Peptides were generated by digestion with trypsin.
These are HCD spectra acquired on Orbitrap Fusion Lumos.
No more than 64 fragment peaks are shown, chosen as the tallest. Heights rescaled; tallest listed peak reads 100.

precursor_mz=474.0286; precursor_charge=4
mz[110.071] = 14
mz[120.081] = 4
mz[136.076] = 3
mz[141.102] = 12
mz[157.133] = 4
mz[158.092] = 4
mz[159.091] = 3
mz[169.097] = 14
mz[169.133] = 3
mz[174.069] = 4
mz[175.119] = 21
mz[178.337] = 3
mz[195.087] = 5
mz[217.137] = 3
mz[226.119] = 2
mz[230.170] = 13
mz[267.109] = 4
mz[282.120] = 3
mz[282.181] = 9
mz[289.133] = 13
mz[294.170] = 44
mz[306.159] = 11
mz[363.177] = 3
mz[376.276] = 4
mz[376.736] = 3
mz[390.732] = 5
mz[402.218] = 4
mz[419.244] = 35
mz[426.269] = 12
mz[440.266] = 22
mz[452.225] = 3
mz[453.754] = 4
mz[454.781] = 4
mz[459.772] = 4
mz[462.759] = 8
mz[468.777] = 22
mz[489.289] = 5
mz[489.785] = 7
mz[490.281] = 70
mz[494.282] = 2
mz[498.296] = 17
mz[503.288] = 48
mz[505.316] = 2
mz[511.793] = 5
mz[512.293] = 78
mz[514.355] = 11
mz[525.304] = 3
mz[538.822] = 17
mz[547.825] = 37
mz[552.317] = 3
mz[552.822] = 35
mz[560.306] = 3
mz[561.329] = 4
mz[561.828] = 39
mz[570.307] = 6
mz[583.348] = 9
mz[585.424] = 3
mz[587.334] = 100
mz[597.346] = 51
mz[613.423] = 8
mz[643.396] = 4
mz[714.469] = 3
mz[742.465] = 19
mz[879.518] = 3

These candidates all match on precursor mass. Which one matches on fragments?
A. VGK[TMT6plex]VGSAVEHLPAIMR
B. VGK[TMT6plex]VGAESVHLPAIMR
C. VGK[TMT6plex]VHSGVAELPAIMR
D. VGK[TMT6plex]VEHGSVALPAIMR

Result: D, VGK[TMT6plex]VEHGSVALPAIMR. For the b and y ions, the match counts are 9 for A, 11 for B, 9 for C and 15 for D.

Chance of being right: 0.99
Identified fragments: 587.33 = y5, 512.29 = b8++, 490.28 = y4, 597.35 = b10++, 503.29 = b8-H2O++, 294.17 = y5++, 561.83 = b9++, 552.82 = b9-H2O++, 419.24 = y3, 468.78 = b7++, 440.27 = b6++, 175.12 = y1, 742.47 = b5, 169.10 = int PA, 110.07 = imm H, 289.13 = y2-NH3, 230.17 = intact tag, 141.10 = int PA-CO, 514.36 = b3, 306.16 = y2, 282.18 = int ALP, 613.42 = b4, 570.31 = y5-NH3, 195.09 = int HG, 459.77 = b7-H2O++, 643.40 = int GK[TMT6plex]VE, 158.09 = y1-NH3, 267.11 = int EH, 402.22 = y3-NH3, 714.47 = a5, 879.52 = b6, 282.12 = int HGS